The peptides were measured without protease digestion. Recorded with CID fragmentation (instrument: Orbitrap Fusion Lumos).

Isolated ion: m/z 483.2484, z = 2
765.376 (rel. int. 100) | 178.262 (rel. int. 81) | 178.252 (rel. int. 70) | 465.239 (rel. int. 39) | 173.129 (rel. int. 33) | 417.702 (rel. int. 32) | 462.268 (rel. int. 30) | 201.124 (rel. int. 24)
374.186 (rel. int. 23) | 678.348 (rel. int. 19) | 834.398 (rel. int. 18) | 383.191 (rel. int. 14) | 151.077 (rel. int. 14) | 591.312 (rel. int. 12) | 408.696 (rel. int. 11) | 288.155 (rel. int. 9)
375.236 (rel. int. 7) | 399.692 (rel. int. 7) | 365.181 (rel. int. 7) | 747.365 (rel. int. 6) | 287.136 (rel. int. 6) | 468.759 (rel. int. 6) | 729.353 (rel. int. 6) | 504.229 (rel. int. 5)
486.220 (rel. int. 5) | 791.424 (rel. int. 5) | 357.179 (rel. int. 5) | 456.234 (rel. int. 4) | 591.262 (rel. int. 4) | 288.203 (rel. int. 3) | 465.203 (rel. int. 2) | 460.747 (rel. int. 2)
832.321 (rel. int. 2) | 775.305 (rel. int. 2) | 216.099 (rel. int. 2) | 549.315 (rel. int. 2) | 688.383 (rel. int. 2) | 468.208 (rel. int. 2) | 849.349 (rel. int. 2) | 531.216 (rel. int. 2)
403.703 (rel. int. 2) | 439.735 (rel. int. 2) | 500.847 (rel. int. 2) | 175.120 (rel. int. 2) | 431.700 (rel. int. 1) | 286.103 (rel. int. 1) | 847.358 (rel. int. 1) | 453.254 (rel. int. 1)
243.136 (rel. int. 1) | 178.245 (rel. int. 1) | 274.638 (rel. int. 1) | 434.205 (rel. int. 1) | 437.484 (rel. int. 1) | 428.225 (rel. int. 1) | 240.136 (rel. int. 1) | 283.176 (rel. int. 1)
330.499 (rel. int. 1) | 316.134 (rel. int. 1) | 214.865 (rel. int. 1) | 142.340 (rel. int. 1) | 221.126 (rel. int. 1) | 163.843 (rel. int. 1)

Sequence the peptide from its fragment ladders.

The precursor ion at m/z 483.2484 carries charge 2+, so its neutral mass is 964.482 Da.

Starting from water plus a proton (19.018), the y series reads from the C-terminus:
y2 288.203: +269.185 = maybe L/I + R; order not shown
y3 375.236: +87.033 = S
y4 462.268: +87.032 = S
y5 591.312: +129.044 = E
y6 678.348: +87.036 = S
y7 765.376: +87.028 = S
Subtract the last y ion from the whole peptide (MH+): 200.11 = maybe L/I + S, or T + V; order not shown

Beginning at a proton (1.007), read the b ions from the N-terminus:
b2 201.124: +200.117 = maybe L/I + S, or T + V; order not shown
b3 288.155: +87.031 = S
b5 504.229: +216.074 = maybe C + L/I, or D + T, or E + S; order not shown
b6 591.262: +87.033 = S
b8 834.398: +243.136 = maybe D + K, or R + S; order not shown
Between the last b ion and the whole peptide (MH+ - H2O): 113.08 = L/I

b 834.398 plus y 288.203 differs from the neutral mass plus two protons by 156.10 = R

Partial sequence: (200.117 Da)SSESSRL. L stands for leucine or isoleucine, which have the same mass.

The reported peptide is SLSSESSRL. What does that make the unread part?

200.117 = SL (calculated 200.116)
Total: 964.483 Da calculated, 964.482 Da from the precursor.

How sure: very strong, 99%
Annotated peaks:
288.203,y2
375.236,y3
462.268,y4
591.312,y5
678.348,y6
765.376,y7
383.191,y7++
439.735,y8++
201.124,b2
288.155,b3
504.229,b5
591.262,b6
834.398,b8
417.702,b8++
747.365,y7-H2O
374.186,y7-H2O++
357.179,b4-H2O
486.220,b5-H2O
408.696,b8-H2O++
173.129,a2